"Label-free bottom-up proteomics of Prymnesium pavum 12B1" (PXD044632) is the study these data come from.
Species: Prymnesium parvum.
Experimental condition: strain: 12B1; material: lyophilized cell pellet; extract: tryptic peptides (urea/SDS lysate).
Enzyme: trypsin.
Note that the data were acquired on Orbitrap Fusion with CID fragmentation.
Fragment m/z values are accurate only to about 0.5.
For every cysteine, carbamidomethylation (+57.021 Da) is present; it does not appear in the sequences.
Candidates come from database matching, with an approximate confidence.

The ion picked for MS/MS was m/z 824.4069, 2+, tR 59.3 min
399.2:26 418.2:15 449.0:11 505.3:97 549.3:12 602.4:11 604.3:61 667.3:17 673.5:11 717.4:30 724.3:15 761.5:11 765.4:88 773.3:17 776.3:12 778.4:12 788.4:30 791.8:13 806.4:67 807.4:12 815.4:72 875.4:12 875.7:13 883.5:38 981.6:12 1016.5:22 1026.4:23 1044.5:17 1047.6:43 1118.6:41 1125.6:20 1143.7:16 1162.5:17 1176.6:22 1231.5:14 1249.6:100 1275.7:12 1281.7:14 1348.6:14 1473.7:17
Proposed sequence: EAVVSDGDGTIVSTAAR [99%]
Formula: C67H114N20O28 | Error: -7.2 ppm | Protein match: Myosin motor domain-containing protein (AB1Y20_019766, A0AB34JUY7) | Position in protein: 286-302 | Taxon: Prymnesium parvum | Precursor neutral mass: 1646.799 Da | Stretches of unproven order: E1-A2, G7-D8, G9-T10, T14-A16
Fragment matches:
y4 418.2
y5 505.3
y6 604.3
y7 717.4
y9 875.4
y11 1047.6
y12 1162.5
y13 1249.6
y14 1348.6
y15^2 724.3
b4 399.2
b8 773.3
b11 1044.5
b16 1473.7
y13-H2O 1231.5
b11-H2O 1026.4
b12-H2O 1125.6
a11 1016.5
precursor-H2O^2 815.4